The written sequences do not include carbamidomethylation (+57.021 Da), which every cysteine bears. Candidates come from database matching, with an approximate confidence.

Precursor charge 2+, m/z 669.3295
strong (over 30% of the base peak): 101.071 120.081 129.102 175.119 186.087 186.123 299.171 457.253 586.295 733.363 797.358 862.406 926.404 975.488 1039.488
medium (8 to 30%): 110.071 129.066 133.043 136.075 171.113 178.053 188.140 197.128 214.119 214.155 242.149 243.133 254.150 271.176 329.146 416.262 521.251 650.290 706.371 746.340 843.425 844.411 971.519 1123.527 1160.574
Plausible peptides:
- IGQLEFEAQM(ox)R: 0.99
PTMs: oxidation on M10
Chemical formula: C57H92N16O19S
Monoisotopic mass: 1336.6445 Da
Precursor error: -0.1 ppm
Matched intensity: 68%
Bonds covered: 7 of 10
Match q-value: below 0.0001
Source protein: Class II aldolase/adducin N-terminal domain-containing protein (DPMN_165753, A0A9D4ITJ5)
Observed mass: 1336.644 Da
Assigned peaks: 175.119 (y1+), 521.251 (y4+), 650.290 (y5+), 797.358 (y6+), 926.404 (y7+), 1039.488 (y8+), 171.113 (b2+), 299.171 (b3+), 457.253 (y4-CH4SO+), 586.295 (y5-CH4SO+), 733.363 (y6-CH4SO+), 862.406 (y7-CH4SO+), 975.488 (y8-CH4SO+), 1160.574 (y10-CH4SO+), 271.176 (a3+), 329.146 (int(EAQ)), 101.071 (immonium Q), 120.081 (immonium F)

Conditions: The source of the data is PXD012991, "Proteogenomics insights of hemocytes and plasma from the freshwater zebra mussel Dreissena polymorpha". The material is from Dreissena polymorpha. Protease for the digest: trypsin. Tandem mass spectra were obtained on Q Exactive.